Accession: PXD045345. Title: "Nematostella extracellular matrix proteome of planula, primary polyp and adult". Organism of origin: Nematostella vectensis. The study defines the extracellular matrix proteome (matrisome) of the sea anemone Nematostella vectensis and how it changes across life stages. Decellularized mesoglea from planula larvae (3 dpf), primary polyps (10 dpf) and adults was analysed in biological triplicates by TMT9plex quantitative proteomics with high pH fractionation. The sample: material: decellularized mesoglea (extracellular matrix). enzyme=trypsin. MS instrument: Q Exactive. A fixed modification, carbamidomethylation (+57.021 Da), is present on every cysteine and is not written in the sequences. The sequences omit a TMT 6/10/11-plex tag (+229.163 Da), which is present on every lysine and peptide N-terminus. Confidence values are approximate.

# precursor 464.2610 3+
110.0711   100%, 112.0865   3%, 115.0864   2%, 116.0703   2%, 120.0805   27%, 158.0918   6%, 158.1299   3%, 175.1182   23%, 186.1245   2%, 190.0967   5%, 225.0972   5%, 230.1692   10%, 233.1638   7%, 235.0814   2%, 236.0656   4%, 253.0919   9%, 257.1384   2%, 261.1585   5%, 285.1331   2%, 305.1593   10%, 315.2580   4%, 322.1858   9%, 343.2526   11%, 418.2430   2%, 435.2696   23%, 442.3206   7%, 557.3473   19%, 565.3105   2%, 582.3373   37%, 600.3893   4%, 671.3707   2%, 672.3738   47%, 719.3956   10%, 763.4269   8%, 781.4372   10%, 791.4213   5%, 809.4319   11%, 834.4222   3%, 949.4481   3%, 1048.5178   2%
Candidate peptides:
* LVDDHFLFR | 0.99
Mods: only the fixed ones; Elemental formula: C63[13C]4H100N15[15N]O16; Monoisotopic mass: 1389.7608 Da; Precursor mass error: +0.3 ppm; Share of listed intensity explained: 93%; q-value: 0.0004; Protein's organism: Nematostella vectensis; Observed mass: 1389.761 Da
Annotation: immonium H (110.0711) | immonium R-NH3 (112.0865) | immonium F (120.0805) | y1-NH3 (158.0918) | y1 (175.1182) | internal DH-CO (225.0972) | intact tag (230.1692) | internal FL-CO (233.1638) | internal DH (253.0919) | internal HF-CO (257.1384) | internal FL (261.1585) | internal HF (285.1331) | y2-NH3 (305.1593) | a1 (315.2580) | y2 (322.1858) | b1 (343.2526) | y3-NH3 (418.2430) | y3 (435.2696) | b2 (442.3206) | b3 (557.3473) | y4-NH3 (565.3105) | y4 (582.3373) | b4 (672.3738) | y5 (719.3956) | a5 (781.4372) | b5-H2O (791.4213) | b5 (809.4319) | y6 (834.4222) | y7 (949.4481) | y8 (1048.5178)